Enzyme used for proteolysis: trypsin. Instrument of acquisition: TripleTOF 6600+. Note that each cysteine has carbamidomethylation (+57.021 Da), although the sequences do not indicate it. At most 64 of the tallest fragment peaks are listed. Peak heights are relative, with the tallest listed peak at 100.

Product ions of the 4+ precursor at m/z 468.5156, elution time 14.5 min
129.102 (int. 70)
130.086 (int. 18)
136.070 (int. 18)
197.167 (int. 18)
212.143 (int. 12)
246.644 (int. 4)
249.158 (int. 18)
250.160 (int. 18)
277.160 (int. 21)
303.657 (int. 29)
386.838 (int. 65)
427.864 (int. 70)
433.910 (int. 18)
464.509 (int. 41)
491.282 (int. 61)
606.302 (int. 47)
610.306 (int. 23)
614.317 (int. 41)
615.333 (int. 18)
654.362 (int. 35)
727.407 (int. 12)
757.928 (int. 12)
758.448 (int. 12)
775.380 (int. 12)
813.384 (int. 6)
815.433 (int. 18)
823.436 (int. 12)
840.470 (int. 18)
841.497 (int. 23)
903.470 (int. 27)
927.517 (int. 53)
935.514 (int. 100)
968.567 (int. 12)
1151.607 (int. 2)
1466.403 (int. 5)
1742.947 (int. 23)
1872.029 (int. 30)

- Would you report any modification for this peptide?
  No modification to report.

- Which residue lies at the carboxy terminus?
  Lysine, symbol K.

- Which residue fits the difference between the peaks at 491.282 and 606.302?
  Observed 115.020, residue mass 115.027, matched to aspartate (D).

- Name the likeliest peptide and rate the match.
  KIDEQIIKPSIDGMRK
Posterior probability: 99%

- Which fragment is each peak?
  491.282 is y4 | 606.302 is y5 +D | 303.657 is y5++ | 903.470 is y8 +PSI | 757.928 is y13++ | 815.433 is y14++ +D | 1742.947 is y15 +I | 614.317 is b5 | 727.407 is b6 +I | 840.470 is b7 +I | 968.567 is b8 +K | 129.102 is y1-H2O | 130.086 is y1-NH3

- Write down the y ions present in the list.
  y4, y5, y8, y13, y14 and y15.